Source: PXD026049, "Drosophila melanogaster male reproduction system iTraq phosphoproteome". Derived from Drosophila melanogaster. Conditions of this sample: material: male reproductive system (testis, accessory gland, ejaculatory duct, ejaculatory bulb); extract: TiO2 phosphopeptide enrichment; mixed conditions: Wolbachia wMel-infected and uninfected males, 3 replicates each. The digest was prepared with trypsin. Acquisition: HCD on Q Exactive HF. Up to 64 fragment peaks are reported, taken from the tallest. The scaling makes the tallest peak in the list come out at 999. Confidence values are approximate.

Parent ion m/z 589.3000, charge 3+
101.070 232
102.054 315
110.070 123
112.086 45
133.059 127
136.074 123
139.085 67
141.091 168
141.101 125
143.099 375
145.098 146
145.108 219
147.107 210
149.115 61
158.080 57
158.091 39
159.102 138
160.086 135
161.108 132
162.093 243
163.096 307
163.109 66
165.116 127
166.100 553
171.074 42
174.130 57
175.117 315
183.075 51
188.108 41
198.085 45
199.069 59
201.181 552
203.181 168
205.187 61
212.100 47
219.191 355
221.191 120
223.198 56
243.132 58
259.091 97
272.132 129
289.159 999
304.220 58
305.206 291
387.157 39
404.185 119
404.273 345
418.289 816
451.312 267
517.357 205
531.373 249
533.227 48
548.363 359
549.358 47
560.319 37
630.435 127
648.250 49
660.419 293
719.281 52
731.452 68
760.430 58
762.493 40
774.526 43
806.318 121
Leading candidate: (itraq8)-LLEATQSADEN(deam)NR (0.99)
PTMs: an iTRAQ 8-plex tag on the N-terminus and deamidation on N11
Theoretical neutral mass: 1764.8797 Da
Mass error: -0.9 ppm
Matched intensity: 35%
Bonds covered: 11 of 12
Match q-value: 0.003
Source protein: Tropomyosin-2 (Tm2, P09491)
Protein's organism: Drosophila melanogaster
Neutral mass: 1764.878 Da
Order not shown by the fragments: T5-Q6
Explained peaks: y1 +R 175.117; y2 +N 289.159; y3 +N(deam) 404.185; y4 +E 533.227; y5 +D 648.250; y6 +A 719.281; y7 +S 806.318; b1 +(itraq8)-L 418.289; b2 +L 531.373; b3 +E 660.419; b4 +A 731.452; y1-NH3 158.091; y2-NH3 272.132; y3-NH3 387.157; immonium Q 101.070; immonium E 102.054; immonium R-NH3 112.086